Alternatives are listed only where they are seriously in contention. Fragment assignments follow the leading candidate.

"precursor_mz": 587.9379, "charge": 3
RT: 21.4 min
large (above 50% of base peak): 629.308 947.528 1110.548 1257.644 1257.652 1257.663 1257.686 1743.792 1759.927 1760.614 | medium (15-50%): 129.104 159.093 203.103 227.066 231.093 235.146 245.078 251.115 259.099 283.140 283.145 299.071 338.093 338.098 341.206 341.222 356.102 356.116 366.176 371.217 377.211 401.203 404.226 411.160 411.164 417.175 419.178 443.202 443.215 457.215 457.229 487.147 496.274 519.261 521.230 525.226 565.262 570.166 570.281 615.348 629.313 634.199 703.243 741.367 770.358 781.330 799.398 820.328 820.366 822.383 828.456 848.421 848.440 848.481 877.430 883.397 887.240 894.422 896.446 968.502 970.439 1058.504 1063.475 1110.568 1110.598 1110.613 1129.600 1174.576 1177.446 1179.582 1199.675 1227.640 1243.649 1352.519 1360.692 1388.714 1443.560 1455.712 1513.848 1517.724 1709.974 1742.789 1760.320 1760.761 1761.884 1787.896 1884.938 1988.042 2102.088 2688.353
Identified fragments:
ion	m/z
b2-H2O	227.066
y2-H2O	231.093
b2	245.078
b3-H2O	356.102
y3	377.211
b4-H2O	487.147
y10²⁺	629.313
y7	848.440
y8	947.528
y9	1110.568
y10	1257.644
y11	1388.714
y12	1517.724
Top hit: EDEMFYVDLDKKET (confidence 0.90)
Mods: none
Formula: C77H116N16O29S
Intensity explained: 14%
Cleavages seen: 7 of 13
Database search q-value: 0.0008
From protein: HLA class II histocompatibility antigen, DP alpha 1 chain (HLA-DPA1, P20036)
Protein positions: 59-72
Neutral mass: 1760.792 Da
Residues whose order the peaks leave open: E1-D2, D8-K11, K12-T14

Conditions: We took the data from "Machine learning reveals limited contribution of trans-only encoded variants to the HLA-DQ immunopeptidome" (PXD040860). The material is from Homo sapiens. Sample details: run type: fraction series; strain: IHW09031; material: HLA-homozygous B lymphoblastoid cells; medium: RPMI with 15% fetal bovine serum and sodium pyruvate; extract: HLA-DQ-bound peptides (SPVL3 antibody affinity eluate); fraction: RP-HPLC fraction 21. The peptides under study were measured in the absence of a protease digestion step. Source instrument: TripleTOF 5600.